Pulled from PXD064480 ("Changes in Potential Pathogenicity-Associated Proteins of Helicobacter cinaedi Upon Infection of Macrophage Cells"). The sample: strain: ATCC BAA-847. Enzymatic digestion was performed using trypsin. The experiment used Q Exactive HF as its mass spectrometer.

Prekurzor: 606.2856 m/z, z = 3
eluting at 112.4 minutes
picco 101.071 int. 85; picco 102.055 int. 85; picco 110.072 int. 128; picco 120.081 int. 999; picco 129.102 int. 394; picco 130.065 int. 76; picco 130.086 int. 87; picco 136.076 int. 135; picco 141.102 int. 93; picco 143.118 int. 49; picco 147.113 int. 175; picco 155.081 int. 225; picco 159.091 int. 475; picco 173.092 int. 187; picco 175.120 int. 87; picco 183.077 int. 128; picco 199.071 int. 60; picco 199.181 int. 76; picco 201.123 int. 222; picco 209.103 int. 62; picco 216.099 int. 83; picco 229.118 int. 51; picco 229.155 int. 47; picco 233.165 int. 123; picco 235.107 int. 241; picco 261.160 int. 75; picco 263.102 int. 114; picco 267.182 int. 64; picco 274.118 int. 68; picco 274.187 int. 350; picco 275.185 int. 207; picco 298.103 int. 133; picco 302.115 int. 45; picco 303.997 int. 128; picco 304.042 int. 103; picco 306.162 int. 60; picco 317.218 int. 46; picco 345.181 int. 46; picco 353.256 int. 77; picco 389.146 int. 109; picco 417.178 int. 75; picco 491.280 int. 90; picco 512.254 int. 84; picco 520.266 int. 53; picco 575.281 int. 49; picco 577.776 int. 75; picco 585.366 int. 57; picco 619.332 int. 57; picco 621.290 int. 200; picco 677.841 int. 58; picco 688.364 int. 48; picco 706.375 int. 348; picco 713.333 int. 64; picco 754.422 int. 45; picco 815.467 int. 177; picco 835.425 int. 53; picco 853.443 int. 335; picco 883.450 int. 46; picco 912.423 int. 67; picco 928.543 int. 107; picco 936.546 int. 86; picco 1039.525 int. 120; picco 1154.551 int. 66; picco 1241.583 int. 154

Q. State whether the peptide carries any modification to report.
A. Modifications to report: none.

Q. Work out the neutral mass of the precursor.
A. Multiplying (m/z − 1.00728) by 3 gives a neutral mass of 1815.835 Da.

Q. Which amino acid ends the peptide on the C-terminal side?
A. The residue is lysine (K).

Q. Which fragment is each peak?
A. y1 147.113 | y4 491.280 | y6 706.375 | y7 853.443 | y8 1039.525 | y8++ 520.266 | y9 1154.551 | y9++ 577.776 | y10 1241.583 | y10++ 621.290 | y11++ 677.841 | y1-H2O 129.102 | y1-NH3 130.086 | y6-H2O 688.364 | y6-NH3++ 345.181 | y7-H2O 835.425 | b2-H2O 183.077 | b3-H2O 298.103 | a1 102.055 | a2 173.092 | internal IS 201.123 | internal SQ 216.099 | internal FI-CO 233.165 | internal FS 235.107 | internal FI 261.160 | internal DF 263.102 | internal DW-CO 274.118 | internal DW 302.115 | internal SDW 389.146 | imm. Q 101.071 | imm. F 120.081 | imm. W 159.091

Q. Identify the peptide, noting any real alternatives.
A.
* EADFISDWFSQTDKK - very strong, 99%

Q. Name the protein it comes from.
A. HDOD domain protein (HCCG_02038, A0ABN0BCU4), residues 123 to 137 (shared; other genes: 1).

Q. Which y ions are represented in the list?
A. y1, y4, y6, y7, y8, y9, y10 and y11.